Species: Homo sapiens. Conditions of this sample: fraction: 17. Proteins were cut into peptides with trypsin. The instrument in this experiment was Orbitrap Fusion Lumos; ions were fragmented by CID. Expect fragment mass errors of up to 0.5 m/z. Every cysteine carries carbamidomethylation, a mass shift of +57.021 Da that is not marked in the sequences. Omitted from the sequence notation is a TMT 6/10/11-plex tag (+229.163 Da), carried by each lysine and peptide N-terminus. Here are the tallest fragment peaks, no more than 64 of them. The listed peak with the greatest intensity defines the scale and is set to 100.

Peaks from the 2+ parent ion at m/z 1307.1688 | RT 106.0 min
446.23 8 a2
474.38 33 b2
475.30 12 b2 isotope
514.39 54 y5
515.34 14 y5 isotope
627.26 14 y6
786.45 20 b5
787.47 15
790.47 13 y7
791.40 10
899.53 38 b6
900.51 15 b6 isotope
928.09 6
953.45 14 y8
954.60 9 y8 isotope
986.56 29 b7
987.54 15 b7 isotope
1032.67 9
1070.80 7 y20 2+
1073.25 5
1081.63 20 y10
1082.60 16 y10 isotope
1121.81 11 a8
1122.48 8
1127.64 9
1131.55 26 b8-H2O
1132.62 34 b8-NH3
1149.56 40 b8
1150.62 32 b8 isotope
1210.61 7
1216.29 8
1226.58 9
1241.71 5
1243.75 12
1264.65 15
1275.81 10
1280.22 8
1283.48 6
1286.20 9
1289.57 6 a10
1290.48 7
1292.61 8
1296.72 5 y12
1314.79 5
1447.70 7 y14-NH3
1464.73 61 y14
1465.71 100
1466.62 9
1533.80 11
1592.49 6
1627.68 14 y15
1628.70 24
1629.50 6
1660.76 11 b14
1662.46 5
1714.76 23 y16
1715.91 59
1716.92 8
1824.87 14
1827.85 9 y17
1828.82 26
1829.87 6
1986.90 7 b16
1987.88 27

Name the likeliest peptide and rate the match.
{"MIPSQISYPASQGAYYIPGQGR": 0.99}

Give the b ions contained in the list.
b2, b5, b6, b7, b8, b14 and b16.